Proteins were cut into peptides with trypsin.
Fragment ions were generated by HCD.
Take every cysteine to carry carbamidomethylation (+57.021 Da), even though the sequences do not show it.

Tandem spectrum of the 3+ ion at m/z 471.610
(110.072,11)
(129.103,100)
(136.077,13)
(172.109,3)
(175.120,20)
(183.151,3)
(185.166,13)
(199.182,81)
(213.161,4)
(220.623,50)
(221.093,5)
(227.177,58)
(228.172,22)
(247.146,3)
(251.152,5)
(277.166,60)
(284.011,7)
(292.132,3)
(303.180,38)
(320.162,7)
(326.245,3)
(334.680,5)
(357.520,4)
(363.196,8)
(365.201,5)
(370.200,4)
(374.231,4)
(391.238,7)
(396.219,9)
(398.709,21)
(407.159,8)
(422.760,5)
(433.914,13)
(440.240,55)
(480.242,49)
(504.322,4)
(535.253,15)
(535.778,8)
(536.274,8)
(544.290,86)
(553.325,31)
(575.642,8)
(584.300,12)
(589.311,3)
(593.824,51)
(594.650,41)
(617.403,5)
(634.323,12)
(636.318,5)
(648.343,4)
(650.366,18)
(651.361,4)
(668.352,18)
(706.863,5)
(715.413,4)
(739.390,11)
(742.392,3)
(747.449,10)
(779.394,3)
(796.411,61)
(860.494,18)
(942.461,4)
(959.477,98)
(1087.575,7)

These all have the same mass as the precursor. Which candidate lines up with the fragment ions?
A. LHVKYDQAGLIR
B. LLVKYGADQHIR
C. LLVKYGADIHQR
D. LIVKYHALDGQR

C, that is, LLVKYGADIHQR. Matching the b and y ions to the spectrum gives 3 for A, 19 for B, 22 for C and 13 for D.

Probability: 99%
Annotated peaks: 175.120 -> y_1 +R | 303.180 -> y_2 +Q | 440.240 -> y_3 +H | 220.623 -> y_3++ | 553.325 -> y_4 +I | 277.166 -> y_4++ | 668.352 -> y_5 +D | 334.680 -> y_5++ | 739.390 -> y_6 +A | 370.200 -> y_6++ | 796.411 -> y_7 +G | 398.709 -> y_7++ | 959.477 -> y_8 +Y | 480.242 -> y_8++ | 1087.575 -> y_9 +K | 544.290 -> y_9++ | 363.196 -> y_9+++ | 593.824 -> y_10++ +V | 396.219 -> y_10+++ | 650.366 -> y_11++ +L | 433.914 -> y_11+++ | 227.177 -> b_2 +LL | 326.245 -> b_3 +V | 617.403 -> b_5 +KY | 860.494 -> b_8 +GAD | 535.778 -> y_9-NH3++ | 199.182 -> a_2 | 185.166 -> int. LV-CO | 213.161 -> int. LV | 221.093 -> int. YG | 228.172 -> int. VK | 251.152 -> int. IH | 292.132 -> int. YGA | 391.238 -> int. VKY | 407.159 -> int. YGAD | 504.322 -> int. LVKY | 110.072 -> immonium H | 136.077 -> immonium Y